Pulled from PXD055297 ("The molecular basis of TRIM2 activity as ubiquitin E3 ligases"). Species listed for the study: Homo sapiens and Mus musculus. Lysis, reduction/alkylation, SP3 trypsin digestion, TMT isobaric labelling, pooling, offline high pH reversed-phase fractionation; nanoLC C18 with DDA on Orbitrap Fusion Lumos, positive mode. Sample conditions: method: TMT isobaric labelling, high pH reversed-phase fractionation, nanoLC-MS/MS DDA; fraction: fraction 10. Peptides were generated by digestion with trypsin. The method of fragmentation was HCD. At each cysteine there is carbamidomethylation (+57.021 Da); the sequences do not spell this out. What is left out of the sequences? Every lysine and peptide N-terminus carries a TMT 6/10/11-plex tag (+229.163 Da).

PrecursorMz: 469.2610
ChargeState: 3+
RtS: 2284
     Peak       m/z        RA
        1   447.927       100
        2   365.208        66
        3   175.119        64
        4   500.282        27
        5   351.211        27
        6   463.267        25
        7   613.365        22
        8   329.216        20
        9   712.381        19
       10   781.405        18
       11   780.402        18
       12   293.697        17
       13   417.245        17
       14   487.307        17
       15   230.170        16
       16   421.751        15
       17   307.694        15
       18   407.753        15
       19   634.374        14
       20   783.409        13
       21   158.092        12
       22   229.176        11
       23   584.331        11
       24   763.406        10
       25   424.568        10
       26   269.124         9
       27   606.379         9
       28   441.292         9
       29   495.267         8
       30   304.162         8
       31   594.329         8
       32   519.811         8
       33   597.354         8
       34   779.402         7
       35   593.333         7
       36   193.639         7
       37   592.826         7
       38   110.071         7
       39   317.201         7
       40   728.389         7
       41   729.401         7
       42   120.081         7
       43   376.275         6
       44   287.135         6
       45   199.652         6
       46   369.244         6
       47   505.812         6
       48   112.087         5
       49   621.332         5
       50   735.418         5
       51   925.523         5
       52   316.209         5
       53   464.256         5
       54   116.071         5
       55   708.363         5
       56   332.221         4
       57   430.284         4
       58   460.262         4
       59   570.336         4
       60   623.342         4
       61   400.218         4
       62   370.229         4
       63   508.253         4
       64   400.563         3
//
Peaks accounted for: 447.927 [precursor-CH4SO^3+], 365.208 [b4^2+], 175.119 [y1], 500.282 [y4-CH4SO], 613.365 [y5-CH4SO], 712.381 [b4-NH3], 417.245 [y3], 230.170 [tag ion], 421.751 [b5^2+], 307.694 [b3^2+], 158.092 [y1-NH3], 495.267 [b6^2+], 304.162 [y2], 597.354 [b3-NH3], 193.639 [b1^2+], 728.389 [y6-CH4SO], 287.135 [y2-NH3], 112.087 [immonium R-NH3], 400.218 [y3-NH3]
Top hit: RVEDLM[Oxidation]LER, probability 0.99
PTMs: oxidation on M6 | Elemental formula: C56[13C]4H105N16[15N]O19S | Calculated monoisotopic mass: 1404.7598 Da | Cleavages seen: 7 of 8 | Taxon: Mus musculus | Measured neutral mass: 1404.761 Da | Stretches of unproven order: V2-E3